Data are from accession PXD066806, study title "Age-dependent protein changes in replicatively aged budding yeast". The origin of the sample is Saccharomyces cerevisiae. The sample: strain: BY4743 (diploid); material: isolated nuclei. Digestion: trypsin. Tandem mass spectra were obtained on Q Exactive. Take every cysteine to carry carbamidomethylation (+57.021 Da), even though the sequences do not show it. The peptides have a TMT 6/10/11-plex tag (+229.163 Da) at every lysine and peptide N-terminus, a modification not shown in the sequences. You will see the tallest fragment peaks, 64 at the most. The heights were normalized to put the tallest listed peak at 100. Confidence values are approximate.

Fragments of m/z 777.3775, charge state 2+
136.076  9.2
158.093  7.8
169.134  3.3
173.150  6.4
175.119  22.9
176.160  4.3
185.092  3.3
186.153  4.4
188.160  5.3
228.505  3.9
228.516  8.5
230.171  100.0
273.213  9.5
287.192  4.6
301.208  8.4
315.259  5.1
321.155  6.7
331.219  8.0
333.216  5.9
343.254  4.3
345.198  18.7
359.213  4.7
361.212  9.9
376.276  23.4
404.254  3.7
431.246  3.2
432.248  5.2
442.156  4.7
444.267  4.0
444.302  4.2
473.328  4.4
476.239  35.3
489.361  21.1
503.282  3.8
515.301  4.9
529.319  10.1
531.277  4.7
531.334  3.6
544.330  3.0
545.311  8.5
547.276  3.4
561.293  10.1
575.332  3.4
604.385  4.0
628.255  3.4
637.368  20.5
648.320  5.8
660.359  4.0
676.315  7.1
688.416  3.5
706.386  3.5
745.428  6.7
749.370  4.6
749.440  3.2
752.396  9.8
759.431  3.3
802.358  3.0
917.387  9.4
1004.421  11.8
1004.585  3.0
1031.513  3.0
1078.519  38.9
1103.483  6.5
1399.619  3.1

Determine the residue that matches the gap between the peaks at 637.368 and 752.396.
Subtraction gives 115.028, which matches the residue mass of aspartate (D) (115.027).

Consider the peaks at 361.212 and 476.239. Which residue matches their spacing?
Gap: 115.027 | Match: aspartate (D) | Residue mass: 115.027

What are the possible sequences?
MDPNDDSVIYR
Chance of being right: 99%

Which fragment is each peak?
- imm Y, 136.076
- y1-NH3, 158.093
- y1, 175.119
- cleaved tag, 230.171
- y2-NH3, 321.155
- a1, 333.216
- b1, 361.212
- DPND internal, 442.156
- b2, 476.239
- PNDDSV internal, 628.255
- y5, 637.368
- y6, 752.396
- b5, 802.358
- b6, 917.387
- b7, 1004.421
- y9, 1078.519
- b8, 1103.483

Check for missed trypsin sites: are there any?
The peptide contains none.

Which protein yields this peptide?
Very long-chain fatty acid transport protein (FAT1, P38225), residues 437 to 447.

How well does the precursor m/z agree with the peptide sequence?
The theoretical m/z is 777.3770, which gives an error of +0.6 ppm.

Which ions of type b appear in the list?
b1, b2, b5, b6, b7 and b8.